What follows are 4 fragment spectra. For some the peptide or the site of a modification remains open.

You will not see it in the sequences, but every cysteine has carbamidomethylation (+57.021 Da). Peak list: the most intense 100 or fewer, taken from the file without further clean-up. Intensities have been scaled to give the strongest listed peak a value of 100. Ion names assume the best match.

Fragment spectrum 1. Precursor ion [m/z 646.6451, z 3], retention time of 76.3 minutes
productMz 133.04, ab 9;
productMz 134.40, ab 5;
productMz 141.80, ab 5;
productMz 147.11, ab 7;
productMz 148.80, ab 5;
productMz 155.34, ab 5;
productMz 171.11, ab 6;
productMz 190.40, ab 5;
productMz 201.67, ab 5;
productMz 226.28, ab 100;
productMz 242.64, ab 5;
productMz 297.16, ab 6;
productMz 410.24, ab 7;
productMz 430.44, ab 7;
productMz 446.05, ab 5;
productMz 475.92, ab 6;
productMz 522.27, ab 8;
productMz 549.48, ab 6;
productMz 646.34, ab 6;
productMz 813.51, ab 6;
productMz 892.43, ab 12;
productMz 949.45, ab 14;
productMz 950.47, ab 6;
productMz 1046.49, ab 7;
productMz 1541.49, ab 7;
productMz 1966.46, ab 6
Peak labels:
Imm-C(cam)	133.04
y1	147.11
b2	171.11
b5-18	410.24
y4	522.27
y7	892.43
y8	949.45
y8 M+1	950.47
b11	1046.49
Candidate sequences:
  IGGTVLSNSCGPCIGQW[+3.9949]K, 40%
  none of these, 60%

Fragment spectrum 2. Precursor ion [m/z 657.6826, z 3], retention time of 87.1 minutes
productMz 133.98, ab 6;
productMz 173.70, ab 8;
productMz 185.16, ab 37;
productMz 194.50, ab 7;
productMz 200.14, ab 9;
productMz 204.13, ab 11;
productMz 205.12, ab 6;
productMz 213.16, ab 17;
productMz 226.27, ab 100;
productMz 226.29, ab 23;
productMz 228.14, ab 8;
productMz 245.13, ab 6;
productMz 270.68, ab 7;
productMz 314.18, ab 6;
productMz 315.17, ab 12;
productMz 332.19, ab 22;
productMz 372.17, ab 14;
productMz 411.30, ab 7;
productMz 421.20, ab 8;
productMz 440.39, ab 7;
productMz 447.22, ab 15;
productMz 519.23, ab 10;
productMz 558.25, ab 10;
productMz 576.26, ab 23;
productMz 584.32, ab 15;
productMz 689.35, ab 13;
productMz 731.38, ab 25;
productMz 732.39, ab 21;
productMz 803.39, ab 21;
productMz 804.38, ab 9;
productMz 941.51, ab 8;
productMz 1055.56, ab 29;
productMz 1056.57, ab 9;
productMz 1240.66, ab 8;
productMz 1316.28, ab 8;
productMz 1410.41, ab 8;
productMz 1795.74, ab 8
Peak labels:
a2	185.16
int. IN-28	200.14
y2	204.13
b2	213.16
int. IN	228.14
int. FP	245.13
y3-18	314.18
y3-17	315.17
y3	332.19
int. YAH	372.17
y4	447.22
int. YAHF	519.23
y5-18	558.25
y5	576.26
b5	584.32
y6	689.35
b6	731.38
b6 M+1	732.39
y7	803.39
y7 M+1	804.38
b8	941.51
b9	1055.56
b9 M+1	1056.57
y11	1240.66
Candidate sequences:
  LVYAHFPININIEN[+0.9840]QGK, 99%
Backbone bonds with an ion: 11 of 16
Protein match: Large ribosomal subunit protein uL6 alpha-beta domain-containing protein (CHLRE_12g494050v5, A8JDP4)

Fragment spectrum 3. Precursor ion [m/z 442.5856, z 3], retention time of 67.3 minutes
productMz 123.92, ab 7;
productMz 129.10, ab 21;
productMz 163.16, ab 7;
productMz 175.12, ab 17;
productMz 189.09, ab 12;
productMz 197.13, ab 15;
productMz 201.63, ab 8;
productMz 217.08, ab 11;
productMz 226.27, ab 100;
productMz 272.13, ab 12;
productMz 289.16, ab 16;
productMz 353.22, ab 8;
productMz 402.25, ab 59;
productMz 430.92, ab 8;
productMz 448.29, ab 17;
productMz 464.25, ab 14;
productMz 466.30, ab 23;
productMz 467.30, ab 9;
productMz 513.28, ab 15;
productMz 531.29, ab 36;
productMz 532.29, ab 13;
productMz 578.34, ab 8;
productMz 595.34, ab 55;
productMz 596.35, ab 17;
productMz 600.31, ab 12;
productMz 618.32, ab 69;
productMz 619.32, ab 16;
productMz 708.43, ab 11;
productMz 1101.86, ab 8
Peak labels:
y1	175.12
int. SE-28	189.09
a2	197.13
y3^2	201.63
int. SE	217.08
y2-17	272.13
y2	289.16
b3	353.22
y3	402.25
b4-18	448.29
b4	466.30
b4 M+1	467.30
y4-18	513.28
y4	531.29
y4 M+1	532.29
b5	595.34
b5 M+1	596.35
y5-18	600.31
y5	618.32
y5 M+1	619.32
b6	708.43
Candidate sequences:
  [-18.0106]-EIKIEISELNR, 70%
  none of these, 30%

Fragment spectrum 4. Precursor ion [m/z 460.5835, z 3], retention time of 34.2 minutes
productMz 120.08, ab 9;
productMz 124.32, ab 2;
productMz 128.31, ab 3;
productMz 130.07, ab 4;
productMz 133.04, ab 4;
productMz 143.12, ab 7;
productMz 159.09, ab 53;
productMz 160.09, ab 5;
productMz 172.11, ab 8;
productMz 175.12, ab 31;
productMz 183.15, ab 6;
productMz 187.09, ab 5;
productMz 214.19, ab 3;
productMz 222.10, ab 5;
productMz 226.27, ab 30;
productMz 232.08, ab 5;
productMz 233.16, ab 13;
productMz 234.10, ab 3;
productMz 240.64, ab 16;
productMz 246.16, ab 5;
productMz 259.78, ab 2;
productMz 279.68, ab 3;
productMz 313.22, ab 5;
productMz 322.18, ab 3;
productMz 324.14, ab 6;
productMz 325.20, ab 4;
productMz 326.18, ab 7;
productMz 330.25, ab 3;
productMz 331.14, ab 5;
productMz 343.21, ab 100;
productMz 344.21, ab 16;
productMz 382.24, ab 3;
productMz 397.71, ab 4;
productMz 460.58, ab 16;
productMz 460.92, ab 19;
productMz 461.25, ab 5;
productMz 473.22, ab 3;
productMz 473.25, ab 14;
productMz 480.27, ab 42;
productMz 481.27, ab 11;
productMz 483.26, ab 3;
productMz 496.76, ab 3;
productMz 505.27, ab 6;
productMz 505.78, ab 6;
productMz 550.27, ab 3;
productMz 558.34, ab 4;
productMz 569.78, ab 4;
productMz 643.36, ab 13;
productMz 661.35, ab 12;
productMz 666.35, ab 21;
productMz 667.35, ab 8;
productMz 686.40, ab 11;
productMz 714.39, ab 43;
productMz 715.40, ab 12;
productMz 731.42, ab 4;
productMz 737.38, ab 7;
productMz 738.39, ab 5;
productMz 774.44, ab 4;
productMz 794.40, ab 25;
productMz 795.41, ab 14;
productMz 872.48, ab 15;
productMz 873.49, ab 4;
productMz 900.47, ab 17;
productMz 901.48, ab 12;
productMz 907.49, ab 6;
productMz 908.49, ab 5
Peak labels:
Imm-C(cam)	133.04
Imm-W	159.09
Imm-W M+1	160.09
y3^2	172.11
y1	175.12
a2	214.19
int. AC	232.08
y4^2	240.64
y2	246.16
b3	313.22
b6^2	322.18
int. WH	324.14
y3-18	325.20
y3-17	326.18
int. VAC	331.14
y3	343.21
y3 M+1	344.21
y7^2	397.71
precursor^3	460.58
precursor^3 M+1	460.92
precursor^3 M+2	461.25
b4	473.25
y4	480.27
y4 M+1	481.27
y10^2	569.78
b6	643.36
y5	666.35
y5 M+1	667.35
a7	686.40
b7	714.39
b7 M+1	715.40
y6	737.38
y6 M+1	738.39
y7	794.40
y7 M+1	795.41
a8	872.48
a8 M+1	873.49
b8	900.47
b8 M+1	901.48
y8	907.49
Candidate sequences:
  K[+14.0157]VACIGAWHPAR, 90%
Backbone bonds with an ion: 10 of 11

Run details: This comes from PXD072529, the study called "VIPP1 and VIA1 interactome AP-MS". Species listed for the study: Synechocystis sp. PCC 6803 and Chlamydomonas reinhardtii. The study identifies interaction partners of the chloroplast protein VIA1 and the thylakoid remodelling factor VIPP1, using FLAG and anti-VIPP1 co-immunoprecipitation with mass spectrometry in Chlamydomonas reinhardtii under standard and high light, in wild type and via1 backgrounds, with bead-only or untagged controls. A FLAG IP of a tagged VIA1 ortholog in Synechocystis sp. PCC 6803 tests conservation. Digitonin lysis, anti-VIPP1 (Protein A Dynabeads) or anti-FLAG M2 immunoprecipitation, SDS-PAGE, in-gel reduction, alkylation and trypsin digestion; nano-LC C18 with Orbitrap Exploris 480 FAIMS DDA or Orbitrap Astral DIA. The sample: extract: co-immunoprecipitation eluate, in-gel trypsin digest. The digesting enzyme was trypsin. MS/MS fragmentation: HCD.